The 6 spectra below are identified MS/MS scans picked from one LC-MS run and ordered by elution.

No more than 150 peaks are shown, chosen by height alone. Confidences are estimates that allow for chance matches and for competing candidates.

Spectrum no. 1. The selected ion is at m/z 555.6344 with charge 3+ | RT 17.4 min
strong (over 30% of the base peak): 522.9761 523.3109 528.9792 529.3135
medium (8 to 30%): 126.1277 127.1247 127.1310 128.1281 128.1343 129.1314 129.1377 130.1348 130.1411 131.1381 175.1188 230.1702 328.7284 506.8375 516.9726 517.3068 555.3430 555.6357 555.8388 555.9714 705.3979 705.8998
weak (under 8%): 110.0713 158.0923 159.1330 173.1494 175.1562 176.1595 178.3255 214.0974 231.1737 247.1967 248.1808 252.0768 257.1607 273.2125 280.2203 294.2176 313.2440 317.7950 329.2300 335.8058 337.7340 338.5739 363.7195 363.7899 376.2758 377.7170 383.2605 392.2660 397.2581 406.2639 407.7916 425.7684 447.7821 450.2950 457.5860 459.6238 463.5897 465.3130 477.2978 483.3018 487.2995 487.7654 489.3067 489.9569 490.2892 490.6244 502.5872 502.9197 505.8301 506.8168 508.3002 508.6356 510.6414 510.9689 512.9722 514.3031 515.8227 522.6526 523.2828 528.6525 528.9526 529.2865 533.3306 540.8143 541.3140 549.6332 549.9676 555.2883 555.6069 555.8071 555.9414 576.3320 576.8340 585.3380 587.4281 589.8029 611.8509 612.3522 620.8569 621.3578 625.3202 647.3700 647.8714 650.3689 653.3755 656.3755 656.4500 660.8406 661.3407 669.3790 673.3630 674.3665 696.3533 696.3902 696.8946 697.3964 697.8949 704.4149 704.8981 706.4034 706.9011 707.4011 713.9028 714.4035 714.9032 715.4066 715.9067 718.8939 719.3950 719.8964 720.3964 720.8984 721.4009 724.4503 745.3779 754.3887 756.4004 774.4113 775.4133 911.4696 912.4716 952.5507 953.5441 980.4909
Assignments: 522.9761 precursor-98^3 | 523.3109 precursor-98^3 isotope | 555.6357 precursor^3 | 230.1702 intact tag | 128.1343 reporter | 129.1314 reporter | 131.1381 reporter | 130.1411 reporter | 127.1310 reporter | 130.1348 reporter | 129.1377 reporter | 126.1277 reporter | 175.1188 y1 | 128.1281 reporter | 328.7284 b2-98^2 | 127.1247 reporter | 647.3700 b9-98^2 | 611.8509 b8-98^2 | 911.4696 y9 | 673.3630 y7 | 774.4113 y8 | 549.6332 precursor-18^3 | 397.2581 b3-98^2 | 487.2995 y5 | 980.4909 y10-98 | 647.8714 b9-98^2 isotope | 294.2176 b1^2 | 540.8143 b6-98^2 | 110.0713 Imm-H | 549.9676 precursor-18^3 isotope | 576.3320 b7-98^2 | 612.3522 b8-98^2 isotope | 660.8406 b8^2 | 447.7821 b4-98^2 | 661.3407 b8^2 isotope | 912.4716 y9 isotope | 329.2300 b2-98^2 isotope | 587.4281 b1 | 576.8340 b7-98^2 isotope | 377.7170 b2^2 | 231.1737 intact tag isotope | 589.8029 b6^2 | 625.3202 b7^2 | 756.4004 y8-18 | 487.7654 b4-18^2 | 656.4500 b2-98 | 158.0923 y1-17 | 775.4133 y8 isotope | 257.1607 y2-17 | 674.3665 y7 isotope | 541.3140 b6-98^2 isotope | 696.3533 b9^2
Putative IDs: {"(tmt)-K(tmt)S(ph)HTGEAAAVR": "very strong, 99%"}
Elemental formula: C62[13C]8H120N19[15N]2O23P; Calculated mass: 1663.8813 Da; Cleavages seen: 9 of 10; Protein match: Bcl-2-like protein 13 (Bcl2l13, P59017); Taxon: Mus musculus

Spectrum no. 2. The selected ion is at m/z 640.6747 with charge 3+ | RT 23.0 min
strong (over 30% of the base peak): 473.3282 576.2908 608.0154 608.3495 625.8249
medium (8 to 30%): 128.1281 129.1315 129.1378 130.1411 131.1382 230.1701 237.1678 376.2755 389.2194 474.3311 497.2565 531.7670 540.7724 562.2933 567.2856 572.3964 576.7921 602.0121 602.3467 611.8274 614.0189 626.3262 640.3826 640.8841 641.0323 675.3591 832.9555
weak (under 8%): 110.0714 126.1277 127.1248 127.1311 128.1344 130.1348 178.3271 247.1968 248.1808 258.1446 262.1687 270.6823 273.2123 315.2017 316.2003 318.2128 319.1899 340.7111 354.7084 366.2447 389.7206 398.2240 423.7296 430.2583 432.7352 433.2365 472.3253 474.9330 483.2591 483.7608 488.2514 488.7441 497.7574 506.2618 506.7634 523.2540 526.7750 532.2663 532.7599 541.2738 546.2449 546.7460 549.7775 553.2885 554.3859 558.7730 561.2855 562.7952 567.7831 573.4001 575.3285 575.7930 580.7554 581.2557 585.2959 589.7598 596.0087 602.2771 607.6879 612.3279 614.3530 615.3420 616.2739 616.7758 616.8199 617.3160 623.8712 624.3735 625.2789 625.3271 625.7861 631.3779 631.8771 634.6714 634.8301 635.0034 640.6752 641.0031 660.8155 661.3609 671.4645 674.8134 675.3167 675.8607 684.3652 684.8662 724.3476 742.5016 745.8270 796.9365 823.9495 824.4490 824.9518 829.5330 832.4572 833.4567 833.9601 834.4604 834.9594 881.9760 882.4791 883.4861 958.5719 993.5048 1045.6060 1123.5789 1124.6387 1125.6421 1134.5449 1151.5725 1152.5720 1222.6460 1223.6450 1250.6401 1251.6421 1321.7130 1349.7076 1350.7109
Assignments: 473.3282 y2 | 608.0154 precursor-98^3 | 608.3495 precursor-98^3 isotope | 576.2908 b9-98^2 | 625.8249 b10-98^2 | 572.3964 y3 | 230.1701 intact tag | 376.2755 y1 | 675.3591 b11-98^2 | 626.3262 b10-98^2 isotope | 497.2565 b7-98^2 | 389.2194 b5-98^2 | 540.7724 b8-98^2 | 237.1678 y2^2 | 576.7921 b9-98^2 isotope | 128.1281 reporter | 474.3311 y2 isotope | 129.1315 reporter | 131.1382 reporter | 130.1411 reporter | 129.1378 reporter | 128.1344 reporter | 127.1248 reporter | 616.2739 b9-18^2 | 127.1311 reporter | 675.8607 b11-98^2 isotope | 126.1277 reporter | 674.8134 b10^2 | 130.1348 reporter | 671.4645 y4 | 640.6752 precursor^3 | 1151.5725 b9-98 | 580.7554 b8-18^2 | 625.2789 b9^2 | 432.7352 b6-98^2 | 829.5330 y6 | 1250.6401 b10-98 | 541.2738 b8-98^2 isotope | 546.2449 b7^2 | 616.7758 b9-18^2 isotope | 742.5016 y5 | 389.7206 b5-98^2 isotope | 1349.7076 b11-98 | 497.7574 b7-98^2 isotope | 573.4001 y3 isotope | 724.3476 b11^2 | 1350.7109 b11-98 isotope | 675.3167 b10^2 isotope | 635.0034 precursor-17^3 | 319.1899 b3^2 | 354.7084 b4^2 | 1045.6060 y8 | 262.1687 b2^2 | 1251.6421 b10-98 isotope | 634.6714 precursor-18^3 | 110.0714 Imm-H | 589.7598 b8^2 | 1152.5720 b9-98 isotope | 581.2557 b8-18^2 isotope | 993.5048 b7-98 | 554.3859 y3-18 | 258.1446 internal SAV | 546.7460 b7^2 isotope | 625.7861 b9^2 isotope | 958.5719 y7 | 433.2365 b6-98^2 isotope
Putative IDs: {"(tmt)-HRNAS(ph)SESAVVPK(tmt)": "strong, 90%", "(tmt)-HRNASS(ph)ESAVVPK(tmt)": "very weak, 5%"}
Elemental formula: C73[13C]8H137N22[15N]2O27P; Calculated mass: 1919.0032 Da; Cleavages seen: 11 of 12; Protein match: Vacuolar protein sorting 13D (Vps13d, B1ART2); Taxon: Mus musculus

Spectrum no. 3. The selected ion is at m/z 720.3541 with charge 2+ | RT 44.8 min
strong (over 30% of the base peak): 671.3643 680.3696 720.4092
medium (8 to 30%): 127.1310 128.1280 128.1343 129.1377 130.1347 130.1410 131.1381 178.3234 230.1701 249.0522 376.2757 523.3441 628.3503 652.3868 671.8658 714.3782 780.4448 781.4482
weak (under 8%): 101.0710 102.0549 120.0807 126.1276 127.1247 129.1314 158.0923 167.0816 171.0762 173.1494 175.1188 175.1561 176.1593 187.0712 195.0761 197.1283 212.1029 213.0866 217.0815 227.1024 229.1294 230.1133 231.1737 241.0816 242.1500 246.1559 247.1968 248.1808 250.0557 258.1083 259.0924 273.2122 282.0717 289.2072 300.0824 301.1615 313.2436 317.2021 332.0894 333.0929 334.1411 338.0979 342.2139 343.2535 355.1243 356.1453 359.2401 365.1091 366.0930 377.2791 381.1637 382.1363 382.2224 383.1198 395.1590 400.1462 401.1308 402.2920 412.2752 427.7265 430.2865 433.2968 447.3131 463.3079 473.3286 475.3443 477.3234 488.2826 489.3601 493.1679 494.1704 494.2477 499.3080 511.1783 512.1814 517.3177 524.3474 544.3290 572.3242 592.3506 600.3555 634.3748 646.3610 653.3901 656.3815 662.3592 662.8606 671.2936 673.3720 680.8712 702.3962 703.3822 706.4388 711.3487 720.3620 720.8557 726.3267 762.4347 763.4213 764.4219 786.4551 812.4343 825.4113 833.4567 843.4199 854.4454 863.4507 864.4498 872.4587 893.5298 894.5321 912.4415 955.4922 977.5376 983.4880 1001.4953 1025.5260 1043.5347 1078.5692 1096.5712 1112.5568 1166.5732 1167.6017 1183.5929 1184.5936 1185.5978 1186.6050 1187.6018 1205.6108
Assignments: 671.3643 precursor-98^2 | 230.1701 intact tag | 714.3782 y6 | 671.8658 precursor-98^2 isotope | 129.1377 reporter | 628.3503 b4-98 | 130.1410 reporter | 130.1347 reporter | 127.1310 reporter | 128.1280 reporter | 128.1343 reporter | 131.1381 reporter | 175.1188 y1 | 129.1314 reporter | 983.4880 b7-98 | 126.1276 reporter | 127.1247 reporter | 317.2021 b1 | 499.3080 b3-98 | 359.2401 y3 | 854.4454 b6-98 | 488.2826 y4 | 430.2865 b2 | 912.4415 y8-98 | 1025.5260 y9-98 | 102.0549 Imm-E | 356.1453 internal EPE | 843.4199 y7 | 1167.6017 b9-98 | 227.1024 internal EP | 246.1559 y2 | 1096.5712 b8-98 | 241.0816 internal EE-18 | 158.0923 y1-17 | 289.2072 a1 | 412.2752 b2-18 | 229.1294 y2-17 | 711.3487 precursor-18^2 | 726.3267 b4 | 231.1737 intact tag isotope | 402.2920 a2 | 342.2139 y3-17 | 259.0924 internal EE | 825.4113 y7-18
Putative IDs: {"(tmt)-SLS(ph)EPEELAR": "very strong, 99%"}
Elemental formula: C55[13C]4H100N14[15N]O24P; Calculated mass: 1438.6908 Da; Cleavages seen: 8 of 9; Protein match: Protein FAM53A (Fam53a, E9PV82); Taxon: Mus musculus

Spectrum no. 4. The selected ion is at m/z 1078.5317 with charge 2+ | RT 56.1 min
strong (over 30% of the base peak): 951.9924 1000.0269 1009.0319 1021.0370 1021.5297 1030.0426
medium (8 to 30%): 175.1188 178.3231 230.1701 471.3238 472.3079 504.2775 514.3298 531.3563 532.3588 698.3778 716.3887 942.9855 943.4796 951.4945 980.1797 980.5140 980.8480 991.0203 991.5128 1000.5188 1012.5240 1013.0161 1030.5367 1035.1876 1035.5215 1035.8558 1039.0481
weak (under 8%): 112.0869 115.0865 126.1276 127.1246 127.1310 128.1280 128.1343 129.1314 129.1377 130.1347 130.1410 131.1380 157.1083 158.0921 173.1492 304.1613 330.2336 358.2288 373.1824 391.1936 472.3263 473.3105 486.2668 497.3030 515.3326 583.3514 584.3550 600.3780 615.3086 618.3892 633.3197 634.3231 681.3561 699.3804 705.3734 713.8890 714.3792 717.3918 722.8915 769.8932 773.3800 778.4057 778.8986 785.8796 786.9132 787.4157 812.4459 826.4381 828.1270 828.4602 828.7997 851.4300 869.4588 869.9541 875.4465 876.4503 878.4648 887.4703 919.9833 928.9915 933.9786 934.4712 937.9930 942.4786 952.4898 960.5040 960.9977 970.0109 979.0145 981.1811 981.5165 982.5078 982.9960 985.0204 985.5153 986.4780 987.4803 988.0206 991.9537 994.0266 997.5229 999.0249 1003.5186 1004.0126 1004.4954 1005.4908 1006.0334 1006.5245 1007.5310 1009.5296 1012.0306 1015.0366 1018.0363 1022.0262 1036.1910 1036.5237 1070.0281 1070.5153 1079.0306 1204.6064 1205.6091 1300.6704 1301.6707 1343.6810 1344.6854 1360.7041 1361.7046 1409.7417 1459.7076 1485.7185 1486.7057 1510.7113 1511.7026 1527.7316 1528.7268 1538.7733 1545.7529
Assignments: 175.1188 y1 | 514.3298 b2 | 230.1701 intact tag | 504.2775 y4 | 698.3778 b4-98 | 127.1310 reporter | 130.1347 reporter | 633.3197 y5 | 131.1380 reporter | 128.1280 reporter | 358.2288 b1 | 128.1343 reporter | 129.1377 reporter | 130.1410 reporter | 129.1314 reporter | 875.4465 y7 | 1004.4954 y8 | 126.1276 reporter | 583.3514 b3-98 | 127.1246 reporter | 515.3326 b2 isotope | 987.4803 y8-18 isotope | 986.4780 y8-18 | 699.3804 b4-98 isotope | 1343.6810 y11-17 | 876.4503 y7 isotope | 615.3086 y5-18 | 112.0869 Imm-R-17 | 942.4786 b14-98^2 | 1344.6854 y11-17 isotope | 1005.4908 y8 isotope | 497.3030 b2-17 | 391.1936 y3 | 584.3550 b3-98 isotope | 304.1613 y2 | 486.2668 y4-18 | 330.2336 a1 | 158.0921 y1-17 | 634.3231 y5 isotope | 1360.7041 y11 | 373.1824 y3-18 | 157.1083 y1-18
Putative IDs: {"(tmt)-QRS(ph)DLSRELEEISER": "strong, 90%"}
Elemental formula: C82[13C]4H148N26[15N]O35P; Calculated mass: 2155.0473 Da; Cleavages seen: 10 of 14

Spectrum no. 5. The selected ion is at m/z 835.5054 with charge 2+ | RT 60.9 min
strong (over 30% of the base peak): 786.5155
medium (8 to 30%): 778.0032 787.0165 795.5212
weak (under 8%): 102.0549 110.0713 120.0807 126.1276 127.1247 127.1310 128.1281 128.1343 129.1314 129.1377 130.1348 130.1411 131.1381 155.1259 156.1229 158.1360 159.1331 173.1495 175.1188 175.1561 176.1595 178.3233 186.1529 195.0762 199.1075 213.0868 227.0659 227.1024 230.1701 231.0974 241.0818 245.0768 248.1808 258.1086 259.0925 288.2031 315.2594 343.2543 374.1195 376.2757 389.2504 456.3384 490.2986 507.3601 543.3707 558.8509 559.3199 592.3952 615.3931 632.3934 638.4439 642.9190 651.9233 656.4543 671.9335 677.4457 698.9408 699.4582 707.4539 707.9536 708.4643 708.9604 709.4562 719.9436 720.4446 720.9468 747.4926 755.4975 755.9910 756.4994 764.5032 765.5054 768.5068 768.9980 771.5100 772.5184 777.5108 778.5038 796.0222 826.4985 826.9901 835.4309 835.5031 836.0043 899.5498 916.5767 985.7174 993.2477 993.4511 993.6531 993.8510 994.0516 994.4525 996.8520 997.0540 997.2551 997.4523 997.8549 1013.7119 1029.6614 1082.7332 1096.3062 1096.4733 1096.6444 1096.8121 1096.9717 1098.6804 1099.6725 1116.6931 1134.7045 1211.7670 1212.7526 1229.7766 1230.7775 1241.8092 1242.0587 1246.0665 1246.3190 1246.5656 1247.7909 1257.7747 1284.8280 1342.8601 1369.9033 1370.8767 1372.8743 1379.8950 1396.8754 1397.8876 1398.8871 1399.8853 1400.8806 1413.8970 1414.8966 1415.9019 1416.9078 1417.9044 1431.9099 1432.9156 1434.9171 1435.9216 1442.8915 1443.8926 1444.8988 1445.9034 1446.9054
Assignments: 786.5155 precursor-98^2 | 787.0165 precursor-98^2 isotope | 230.1701 intact tag | 835.5031 precursor^2 | 1229.7766 y9-98 | 343.2543 b1 | 130.1411 reporter | 129.1377 reporter | 130.1348 reporter | 127.1310 reporter | 131.1381 reporter | 128.1343 reporter | 1116.6931 y8-98 | 128.1281 reporter | 129.1314 reporter | 315.2594 a1 | 126.1276 reporter | 175.1188 y1 | 127.1247 reporter | 456.3384 b2 | 543.3707 b3 | 490.2986 y4 | 916.5767 y6-98 | 615.3931 y9-98^2 | 1013.7119 b5 | 1082.7332 b6-98 | 559.3199 y5-98 | 558.8509 y8-98^2 | 1029.6614 y7-98 | 699.4582 b9-98^2 | 656.4543 b4 | 288.2031 y2 | 389.2504 y3 | 1230.7775 y9-98 isotope | 826.4985 precursor-18^2 | 642.9190 b8-98^2 | 507.3601 b5^2 | 1284.8280 b8-98 | 638.4439 b4-18 | 592.3952 b7-98^2 | 826.9901 precursor-17^2 | 836.0043 precursor^2 isotope | 985.7174 a5
Putative IDs: {"(tmt)-ILSIK(tmt)S(ph)TTLR": "strong, 95%"}
Elemental formula: C66[13C]8H135N16[15N]2O22P; Calculated mass: 1668.9945 Da; Cleavages seen: 9 of 9; Protein match: Sarcoplasmic/endoplasmic reticulum calcium ATPase 1 (Atp2a1, Q8R429); Taxon: Mus musculus

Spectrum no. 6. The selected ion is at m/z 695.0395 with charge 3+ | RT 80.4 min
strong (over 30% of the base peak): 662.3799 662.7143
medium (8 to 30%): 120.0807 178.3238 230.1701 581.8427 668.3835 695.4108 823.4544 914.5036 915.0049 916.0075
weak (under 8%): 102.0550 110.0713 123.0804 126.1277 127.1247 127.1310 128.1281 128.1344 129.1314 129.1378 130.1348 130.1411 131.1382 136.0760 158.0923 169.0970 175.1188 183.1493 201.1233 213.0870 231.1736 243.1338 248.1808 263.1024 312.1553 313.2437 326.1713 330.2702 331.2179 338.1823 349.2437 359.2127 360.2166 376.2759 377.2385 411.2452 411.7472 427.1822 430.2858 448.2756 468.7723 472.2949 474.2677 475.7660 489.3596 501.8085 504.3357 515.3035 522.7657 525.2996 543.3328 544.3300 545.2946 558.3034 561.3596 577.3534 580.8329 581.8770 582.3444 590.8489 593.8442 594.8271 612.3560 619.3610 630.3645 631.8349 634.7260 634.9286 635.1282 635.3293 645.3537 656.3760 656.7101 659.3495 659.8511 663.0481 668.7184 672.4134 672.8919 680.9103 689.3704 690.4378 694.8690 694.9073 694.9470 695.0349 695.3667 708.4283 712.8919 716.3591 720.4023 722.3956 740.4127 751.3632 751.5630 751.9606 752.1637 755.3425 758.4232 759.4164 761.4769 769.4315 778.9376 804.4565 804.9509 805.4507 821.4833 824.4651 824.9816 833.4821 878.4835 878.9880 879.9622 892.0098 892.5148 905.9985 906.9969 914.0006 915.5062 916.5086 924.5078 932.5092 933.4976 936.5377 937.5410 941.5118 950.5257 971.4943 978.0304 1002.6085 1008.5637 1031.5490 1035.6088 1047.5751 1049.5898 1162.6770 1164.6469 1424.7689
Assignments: 662.3799 precursor-98^3 | 662.7143 precursor-98^3 isotope | 823.4544 b5 | 581.8427 y8-98^2 | 230.1701 intact tag | 120.0807 Imm-F | 127.1310 reporter | 128.1281 reporter | 127.1247 reporter | 411.2452 y5-98^2 | 129.1378 reporter | 128.1344 reporter | 582.3444 y8-98^2 isotope | 126.1277 reporter | 936.5377 b6 | 129.1314 reporter | 130.1348 reporter | 338.1823 y2 | 561.3596 b3 | 130.1411 reporter | 131.1382 reporter | 824.4651 b5 isotope | 804.9509 y12-98^2 | 448.2756 b2 | 175.1188 y1 | 377.2385 b1 | 950.5257 y6-98 | 1035.6088 b7 | 769.4315 y11-98^2 | 231.1736 intact tag isotope | 708.4283 b4 | 475.7660 y6-98^2 | 102.0550 Imm-E | 821.4833 y5-98 | 1049.5898 y7-98 | 411.7472 y5-98^2 isotope | 805.4507 y12-98^2 isotope | 1164.6469 b8 | 695.0349 precursor^3 | 689.3704 precursor-17^3 | 712.8919 y10-98^2 | 136.0760 Imm-Y | 937.5410 b6 isotope | 349.2437 a1 | 263.1024 internal FD | 525.2996 y7-98^2 | 663.0481 precursor-98^3 2nd isotope | 1162.6770 y8-98 | 158.0923 y1-17 | 1424.7689 y10-98 | 544.3300 internal EGK(tmt)
Putative IDs: {"(tmt)-FALFDLVEGK(tmt)S(ph)YR": "very strong, 99%"}
Elemental formula: C89[13C]8H150N19[15N]2O27P; Calculated mass: 2082.0957 Da; Cleavages seen: 10 of 12; Protein match: Myomesin-1 (Myom1, Q62234); Taxon: Mus musculus

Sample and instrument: Source organism: Mus musculus. The sample: strain: C57BL/6J; material: quadriceps muscle; extract: TiO2 phosphopeptide enrichment (acetyl-lysine flow-through); sex: male; mixed groups: young, aged, aged + Corylin, pooled reference. The enzyme used for digestion was trypsin. The data come from Orbitrap Fusion Lumos.